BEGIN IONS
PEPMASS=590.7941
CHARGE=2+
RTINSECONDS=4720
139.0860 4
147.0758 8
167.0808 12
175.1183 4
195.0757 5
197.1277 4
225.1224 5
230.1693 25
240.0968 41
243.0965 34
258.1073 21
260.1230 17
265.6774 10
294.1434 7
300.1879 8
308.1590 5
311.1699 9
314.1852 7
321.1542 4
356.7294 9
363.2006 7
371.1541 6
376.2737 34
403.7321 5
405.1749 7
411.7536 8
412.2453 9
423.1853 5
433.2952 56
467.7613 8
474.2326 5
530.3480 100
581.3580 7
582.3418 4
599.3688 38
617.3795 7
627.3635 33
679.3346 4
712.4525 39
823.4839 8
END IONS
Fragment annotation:
y1	376.27
y2	433.30
y3	530.35
b2	243.10
b3	371.15
y4-H3PO4	599.37
y4-H2O	679.33
y4-H3PO4++	300.19
y5-H3PO4	712.45
y5-H3PO4++	356.73
internal EQ-H2O	240.10
internal EQ	258.11
tag ion	230.17
Leading candidate: (ac)-AEQLS(ph)PGK(tmt)
Reliability: confident
Modifications: acetylation on the N-terminus, phosphorylation on S5 and a TMT 6/10/11-plex tag on K8
Molecular formula: C45[13C]4H83N11[15N]O19P
Monoisotopic mass: 1179.5740 Da
Precursor error: -0.3 ppm
Explained intensity: 66%
Cleavages seen: 5 of 7
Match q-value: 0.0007
Taxon: Homo sapiens
Measured neutral mass: 1179.574 Da
Residues the ladder does not order: A1-E2, L4-S5

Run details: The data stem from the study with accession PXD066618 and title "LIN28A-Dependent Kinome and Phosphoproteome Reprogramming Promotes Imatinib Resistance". Organism(s): Homo sapiens. Sample conditions: material: cells; medium: IMDM with GlutaMAX and 10% fetal bovine serum; extract: pSer/pThr phosphopeptides (Ti4+-IMAC). Digested with trypsin. Fragmentation by HCD; spectra measured on Q Exactive Plus.